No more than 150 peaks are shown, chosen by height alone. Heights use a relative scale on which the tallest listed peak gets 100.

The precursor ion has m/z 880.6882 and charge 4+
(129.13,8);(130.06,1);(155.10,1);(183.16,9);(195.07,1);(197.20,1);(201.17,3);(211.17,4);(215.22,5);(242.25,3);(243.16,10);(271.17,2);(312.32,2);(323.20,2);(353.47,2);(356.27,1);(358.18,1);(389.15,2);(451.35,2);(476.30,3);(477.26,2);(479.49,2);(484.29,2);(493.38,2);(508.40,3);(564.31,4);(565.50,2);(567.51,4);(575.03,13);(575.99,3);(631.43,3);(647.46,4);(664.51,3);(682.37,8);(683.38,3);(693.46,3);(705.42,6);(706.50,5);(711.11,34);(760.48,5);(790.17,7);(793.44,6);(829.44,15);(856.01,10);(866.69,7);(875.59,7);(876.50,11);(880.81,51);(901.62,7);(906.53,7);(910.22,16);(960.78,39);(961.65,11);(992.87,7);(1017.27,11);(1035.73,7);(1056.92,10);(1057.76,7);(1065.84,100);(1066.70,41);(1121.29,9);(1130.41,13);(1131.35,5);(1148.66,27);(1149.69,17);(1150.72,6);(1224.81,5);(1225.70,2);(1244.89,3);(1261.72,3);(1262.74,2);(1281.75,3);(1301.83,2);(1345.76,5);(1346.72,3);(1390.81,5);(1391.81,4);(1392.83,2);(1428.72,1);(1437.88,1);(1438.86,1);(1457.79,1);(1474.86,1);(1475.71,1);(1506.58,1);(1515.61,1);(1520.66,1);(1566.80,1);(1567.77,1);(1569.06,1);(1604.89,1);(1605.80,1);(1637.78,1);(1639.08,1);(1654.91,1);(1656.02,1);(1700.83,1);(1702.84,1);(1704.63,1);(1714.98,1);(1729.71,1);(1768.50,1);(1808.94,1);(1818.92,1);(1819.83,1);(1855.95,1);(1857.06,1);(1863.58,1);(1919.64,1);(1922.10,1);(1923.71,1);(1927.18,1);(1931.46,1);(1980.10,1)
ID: LEIKYIDSADLEPITSQEEPVRYHEAW[Dioxidation]QK 85%
Chemical formula: C157H239N39O53
Mass error: +0.9 ppm
Matched intensity: 53%
Backbone bonds with an ion: 14 of 28
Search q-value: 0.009
Protein: CTP synthase 1 (CTPS1, P17812)
Measured neutral mass: 3518.724 Da
Assigned peaks:
mz,ion
129.13,y1-H2O+
215.22,a2+
243.16,b2+
476.30,y3-NH3+
493.38,y3+
564.31,y4+
575.03,b10++
631.43,b11++
647.46,b5+
693.46,y5+
711.11,y17+++
760.48,b6+
866.69,y13++
875.59,b7+
876.50,parent-H2O++++
910.22,y14++
960.78,y15++
1017.27,y16++
1056.92,y17-H2O++ or y17-NH3++
1065.84,y17++
1121.29,y18-H2O++
1130.41,y18++ or y28-H2O+++
1148.66,b10+
1261.72,b11+
1262.74,b11+ isotope
1390.81,b12+
1391.81,b12+ isotope

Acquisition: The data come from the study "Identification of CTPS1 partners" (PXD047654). Organism: Homo sapiens. The study asks which proteins associate with the CTP synthetase CTPS1. GFP-tagged CTPS1 or GFP alone was stably expressed in CTPS1-knockout HEK293T cells and pulled down with anti-GFP beads for interactor identification by LC-MS/MS, with four independent samples per bait. Recorded for this sample: strain: HEK293T; material: cells; extract: GFP-Trap immunoprecipitate, on-bead tryptic digest. Protease used: trypsin. Fragment spectra were generated by HCD and measured on Orbitrap Fusion. Expect fragment mass errors of up to 0.5 m/z.